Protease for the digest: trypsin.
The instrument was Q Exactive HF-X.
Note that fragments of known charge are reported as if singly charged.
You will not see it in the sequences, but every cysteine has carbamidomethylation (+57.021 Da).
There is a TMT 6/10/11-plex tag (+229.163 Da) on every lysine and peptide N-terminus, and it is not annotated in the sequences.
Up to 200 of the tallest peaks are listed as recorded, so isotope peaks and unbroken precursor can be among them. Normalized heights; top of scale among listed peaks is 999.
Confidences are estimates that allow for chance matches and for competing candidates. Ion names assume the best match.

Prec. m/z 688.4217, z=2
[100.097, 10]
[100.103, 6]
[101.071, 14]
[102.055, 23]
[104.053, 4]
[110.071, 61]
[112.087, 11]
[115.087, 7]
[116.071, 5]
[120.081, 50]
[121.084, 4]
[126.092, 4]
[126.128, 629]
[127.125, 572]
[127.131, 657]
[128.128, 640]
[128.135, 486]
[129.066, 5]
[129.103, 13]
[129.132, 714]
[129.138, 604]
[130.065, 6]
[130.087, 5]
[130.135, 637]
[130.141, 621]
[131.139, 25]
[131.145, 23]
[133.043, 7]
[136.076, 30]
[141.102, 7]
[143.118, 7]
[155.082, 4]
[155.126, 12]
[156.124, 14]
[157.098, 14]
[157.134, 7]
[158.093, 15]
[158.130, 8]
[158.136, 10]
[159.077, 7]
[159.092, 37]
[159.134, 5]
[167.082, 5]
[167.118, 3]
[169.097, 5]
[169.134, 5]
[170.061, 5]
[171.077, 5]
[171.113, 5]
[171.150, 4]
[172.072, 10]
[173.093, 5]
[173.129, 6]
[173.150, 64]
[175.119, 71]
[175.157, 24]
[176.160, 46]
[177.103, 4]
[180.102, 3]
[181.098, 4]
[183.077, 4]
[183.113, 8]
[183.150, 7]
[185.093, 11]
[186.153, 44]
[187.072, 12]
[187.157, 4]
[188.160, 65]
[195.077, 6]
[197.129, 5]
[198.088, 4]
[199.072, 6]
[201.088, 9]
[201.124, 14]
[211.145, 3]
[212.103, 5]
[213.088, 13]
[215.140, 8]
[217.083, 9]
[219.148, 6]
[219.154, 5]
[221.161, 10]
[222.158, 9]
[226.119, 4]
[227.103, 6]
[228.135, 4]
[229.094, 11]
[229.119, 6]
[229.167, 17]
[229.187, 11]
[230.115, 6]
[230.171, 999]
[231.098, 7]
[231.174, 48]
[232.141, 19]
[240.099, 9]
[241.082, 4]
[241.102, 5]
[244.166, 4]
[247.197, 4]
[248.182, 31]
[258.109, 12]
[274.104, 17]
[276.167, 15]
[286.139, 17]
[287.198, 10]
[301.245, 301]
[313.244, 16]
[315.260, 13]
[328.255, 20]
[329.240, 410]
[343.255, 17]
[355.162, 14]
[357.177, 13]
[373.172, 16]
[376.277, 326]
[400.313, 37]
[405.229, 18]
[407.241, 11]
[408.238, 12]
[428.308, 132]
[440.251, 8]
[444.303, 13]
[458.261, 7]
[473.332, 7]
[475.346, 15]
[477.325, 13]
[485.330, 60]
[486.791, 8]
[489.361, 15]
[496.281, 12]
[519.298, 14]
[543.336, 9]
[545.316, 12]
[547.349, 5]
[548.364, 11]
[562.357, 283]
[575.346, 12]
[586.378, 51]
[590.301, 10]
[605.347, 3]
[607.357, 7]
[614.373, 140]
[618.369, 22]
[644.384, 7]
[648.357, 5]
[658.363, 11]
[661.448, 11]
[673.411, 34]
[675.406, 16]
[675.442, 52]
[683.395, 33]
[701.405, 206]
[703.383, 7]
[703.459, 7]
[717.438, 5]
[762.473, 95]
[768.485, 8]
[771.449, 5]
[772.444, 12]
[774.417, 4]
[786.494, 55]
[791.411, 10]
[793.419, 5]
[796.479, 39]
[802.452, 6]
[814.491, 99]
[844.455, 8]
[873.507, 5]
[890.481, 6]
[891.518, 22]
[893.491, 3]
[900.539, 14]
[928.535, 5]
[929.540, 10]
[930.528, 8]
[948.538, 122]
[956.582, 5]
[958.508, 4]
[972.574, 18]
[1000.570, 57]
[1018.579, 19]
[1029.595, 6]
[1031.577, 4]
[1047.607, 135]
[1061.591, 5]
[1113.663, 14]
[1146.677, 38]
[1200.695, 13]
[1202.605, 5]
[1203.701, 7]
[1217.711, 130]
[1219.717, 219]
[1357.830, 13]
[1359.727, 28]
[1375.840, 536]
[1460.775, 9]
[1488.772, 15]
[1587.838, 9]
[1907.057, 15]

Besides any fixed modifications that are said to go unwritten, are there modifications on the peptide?
No modifications to list.

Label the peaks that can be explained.
102.055 (immonium E); 126.128 (reporter); 127.125 (reporter); 127.131 (reporter); 128.128 (reporter); 128.135 (reporter); 129.103 (int. VG-CO); 129.132 (reporter); 129.138 (reporter); 130.135 (reporter); 130.141 (reporter); 131.139 (reporter); 131.145 (reporter); 157.098 (int. VG); 159.077 (int. GE-CO); 159.092 (immonium W); 173.129 (int. SI-CO); 183.113 (int. SI-H2O); 187.072 (int. GE); 199.072 (int. ES-H2O); 201.124 (int. SI); 217.083 (int. ES); 230.171 (cleaved tag); 231.174 (cleaved tag M+1); 274.104 (int. GES); 286.139 (int. VGE); 301.245 (a1); 329.240 (b1); 373.172 (int. VGES); 376.277 (y1); 400.313 (a2); 428.308 (b2); 485.330 (b3); 562.357 (y2); 586.378 (a4); 614.373 (b4); 673.411 (a5); 675.442 (y3); 683.395 (b5-H2O); 701.405 (b5); 762.473 (y4); 786.494 (a6); 796.479 (b6-H2O); 814.491 (b6); 873.507 (y5-H2O); 891.518 (y5); 930.528 (y6-H2O); 948.538 (y6); 972.574 (a7); 1000.570 (b7); 1029.595 (y7-H2O); 1047.607 (y7); 1375.840 (precursor)

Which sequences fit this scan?
VVGESIWK
Chance of being right: 0.99

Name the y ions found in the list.
y1, y2, y3, y4, y5, y6 and y7.

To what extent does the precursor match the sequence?
Against the calculated m/z of 688.4211, the error is +0.8 ppm.